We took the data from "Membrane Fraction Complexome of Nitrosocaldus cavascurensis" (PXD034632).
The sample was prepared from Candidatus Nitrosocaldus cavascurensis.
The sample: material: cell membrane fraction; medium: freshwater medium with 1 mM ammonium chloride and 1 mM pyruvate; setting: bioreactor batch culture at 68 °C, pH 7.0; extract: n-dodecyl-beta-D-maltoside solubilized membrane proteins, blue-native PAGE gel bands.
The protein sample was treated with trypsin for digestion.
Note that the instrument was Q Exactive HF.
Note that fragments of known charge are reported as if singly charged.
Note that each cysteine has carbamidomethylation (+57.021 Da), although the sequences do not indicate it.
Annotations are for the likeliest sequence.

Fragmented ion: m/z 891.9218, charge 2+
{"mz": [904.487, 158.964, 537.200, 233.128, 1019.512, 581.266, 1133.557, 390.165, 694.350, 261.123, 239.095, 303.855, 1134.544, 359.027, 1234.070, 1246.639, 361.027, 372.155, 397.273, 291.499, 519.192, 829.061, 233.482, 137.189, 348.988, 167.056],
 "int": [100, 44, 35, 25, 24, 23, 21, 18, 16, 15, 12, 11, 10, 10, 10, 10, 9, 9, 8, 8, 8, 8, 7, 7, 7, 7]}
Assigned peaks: [(581.27, "y4"), (694.35, "y5"), (904.49, "y7"), (1019.51, "y8"), (1133.56, "y9"), (1246.64, "y10"), (261.12, "b2"), (390.17, "b3"), (537.20, "b4"), (372.16, "b3-H2O"), (519.19, "b4-H2O"), (233.13, "a2")]
Suggested sequence: (+26.02)-FSEM(+15.99)LNDPLINYER (prob. 85%); something else (prob. 15%)
PTMs: an acetaldehyde adduct on the N-terminus and oxidation on M4; Cleavages seen: 8 of 13; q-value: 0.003; Precursor neutral mass: 1781.829 Da; Order not fixed by the main ion series: F1-S2, P8-L9, N11-R14